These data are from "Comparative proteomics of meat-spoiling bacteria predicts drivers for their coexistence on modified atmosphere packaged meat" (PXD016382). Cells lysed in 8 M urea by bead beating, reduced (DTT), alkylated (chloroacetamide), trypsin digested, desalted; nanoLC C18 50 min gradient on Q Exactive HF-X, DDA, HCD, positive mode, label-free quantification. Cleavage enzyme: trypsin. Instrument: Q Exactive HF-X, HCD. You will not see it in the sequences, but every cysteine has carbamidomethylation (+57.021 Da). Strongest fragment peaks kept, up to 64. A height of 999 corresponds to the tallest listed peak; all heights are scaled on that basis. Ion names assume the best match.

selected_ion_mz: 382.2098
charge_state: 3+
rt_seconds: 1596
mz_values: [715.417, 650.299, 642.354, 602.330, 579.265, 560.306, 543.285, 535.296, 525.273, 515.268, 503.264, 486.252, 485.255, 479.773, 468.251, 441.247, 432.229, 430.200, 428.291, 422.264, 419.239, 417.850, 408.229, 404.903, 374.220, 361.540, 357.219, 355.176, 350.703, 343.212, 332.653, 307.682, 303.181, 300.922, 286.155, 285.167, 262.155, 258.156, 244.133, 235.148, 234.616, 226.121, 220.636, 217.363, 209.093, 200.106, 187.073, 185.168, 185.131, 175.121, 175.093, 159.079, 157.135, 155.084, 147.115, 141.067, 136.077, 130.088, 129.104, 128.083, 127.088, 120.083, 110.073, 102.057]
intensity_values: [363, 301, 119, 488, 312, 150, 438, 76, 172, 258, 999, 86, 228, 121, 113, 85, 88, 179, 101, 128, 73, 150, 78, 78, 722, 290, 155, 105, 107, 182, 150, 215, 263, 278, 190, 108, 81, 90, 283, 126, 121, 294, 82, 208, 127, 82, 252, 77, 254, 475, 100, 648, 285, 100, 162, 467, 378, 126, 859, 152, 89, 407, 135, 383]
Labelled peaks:
y4: 503.264
y3: 374.220
a2: 159.079
y5: 602.330
y1: 175.121
b5: 543.285
imm E: 102.057
y6: 715.417
y2: 303.181
b2: 187.073
y4-H2O: 485.255
y2-NH3: 286.155
b4: 430.200
b5-H2O: 525.273
internal-DKL: 357.219
y7 2+: 422.264
y8 2+: 479.773
b6: 642.354
y9-H2O 2+: 535.296
Potential peptides:
1. GEDKLVEAQR - high, 99%
Mass error: +16.7 ppm
Share of listed intensity explained: 43%
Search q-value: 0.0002
From protein: UvrABC system protein B (uvrB, A0AAW9JXL0)
Protein positions: 277-286
Protein's organism: Carnobacterium maltaromaticum
Neutral mass: 1143.608 Da
Residues whose order the peaks leave open: G1-E2